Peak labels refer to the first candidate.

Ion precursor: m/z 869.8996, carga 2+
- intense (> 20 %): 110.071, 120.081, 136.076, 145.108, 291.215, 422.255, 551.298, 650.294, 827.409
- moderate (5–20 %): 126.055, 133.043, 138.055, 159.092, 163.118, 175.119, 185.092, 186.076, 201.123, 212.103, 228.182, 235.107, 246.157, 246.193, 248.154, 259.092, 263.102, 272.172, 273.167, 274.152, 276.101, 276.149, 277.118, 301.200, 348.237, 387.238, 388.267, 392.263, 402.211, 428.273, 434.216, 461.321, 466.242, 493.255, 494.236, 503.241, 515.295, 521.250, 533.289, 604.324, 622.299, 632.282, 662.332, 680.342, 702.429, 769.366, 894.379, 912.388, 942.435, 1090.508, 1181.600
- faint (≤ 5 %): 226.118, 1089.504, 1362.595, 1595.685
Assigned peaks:
F immonium	120.081
tag ion	145.108
FD-CO internal	235.107
a1	248.154
EE internal	259.092
FD internal	263.102
b1	276.149
EF internal	277.118
y1	291.215
y2	422.255
b3	434.216
a4	493.255
b4-H2O	503.241
b4	521.250
y3-H2O	533.289
y3	551.298
a5	622.299
b5-H2O	632.282
b5	650.294
y4-H2O	662.332
y4	680.342
y5	827.409
b7-H2O	894.379
b7	912.388
y6	942.435
y7	1089.504
y7 iso1	1090.508
y10	1362.595
Peptide matches:
* [iTRAQ4plex]-MTGSEFDFEEMK[iTRAQ4plex], probability 0.99
Modified residues: an iTRAQ 4-plex tag on the N-terminus and an iTRAQ 4-plex tag on K12
Chemical formula: C70[13C]6H115N15[15N]2O25S2
Monoisotopic mass: 1737.7833 Da
Mass error: +0.7 ppm
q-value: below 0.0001
Protein: Rab GDP dissociation inhibitor beta (Gdi2, Q61598)
Order not fixed by the main ion series: none

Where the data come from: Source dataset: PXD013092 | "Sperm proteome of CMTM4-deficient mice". The origin of the sample is Mus musculus. Sample details: material: sperm; itraq mix: Cmtm4 knockout and wild type. The digest was prepared with trypsin. For these measurements the instrument was Q Exactive.